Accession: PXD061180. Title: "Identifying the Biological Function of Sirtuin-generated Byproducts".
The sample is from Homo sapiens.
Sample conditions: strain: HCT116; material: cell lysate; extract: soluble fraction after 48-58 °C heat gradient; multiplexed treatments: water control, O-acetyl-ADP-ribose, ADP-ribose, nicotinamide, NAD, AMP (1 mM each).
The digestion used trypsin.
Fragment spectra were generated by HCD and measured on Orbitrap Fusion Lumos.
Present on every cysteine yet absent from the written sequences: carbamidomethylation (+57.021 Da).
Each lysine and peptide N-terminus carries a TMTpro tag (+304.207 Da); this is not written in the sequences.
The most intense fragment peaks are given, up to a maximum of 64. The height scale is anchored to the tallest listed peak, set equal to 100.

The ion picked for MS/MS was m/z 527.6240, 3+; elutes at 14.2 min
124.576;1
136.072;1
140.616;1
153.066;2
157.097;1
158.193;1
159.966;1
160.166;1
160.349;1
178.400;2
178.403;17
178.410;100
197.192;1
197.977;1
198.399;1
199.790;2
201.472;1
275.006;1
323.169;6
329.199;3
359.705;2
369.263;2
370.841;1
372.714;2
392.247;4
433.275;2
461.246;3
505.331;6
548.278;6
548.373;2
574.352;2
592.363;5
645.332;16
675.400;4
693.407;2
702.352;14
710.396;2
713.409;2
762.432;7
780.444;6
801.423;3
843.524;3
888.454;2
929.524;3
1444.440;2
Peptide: SISTSVGPSASQR [0.99]
Modifications: only the fixed ones | Calculated mass: 1579.8490 Da | Backbone bonds with an ion: 9 of 12 | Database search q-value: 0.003 | Organism: Homo sapiens | Precursor neutral mass: 1579.850 Da | Cleavage: one end was not made by the enzyme
Fragment matches:
y4: 461.246
y5: 548.278
y6: 645.332
y6^2: 323.169
y7: 702.352
y8: 801.423
y9: 888.454
b1: 392.247
b2: 505.331
b3: 592.363
b4: 693.407
b5: 780.444
b3-H2O: 574.352
b4-H2O: 675.400
b5-H2O: 762.432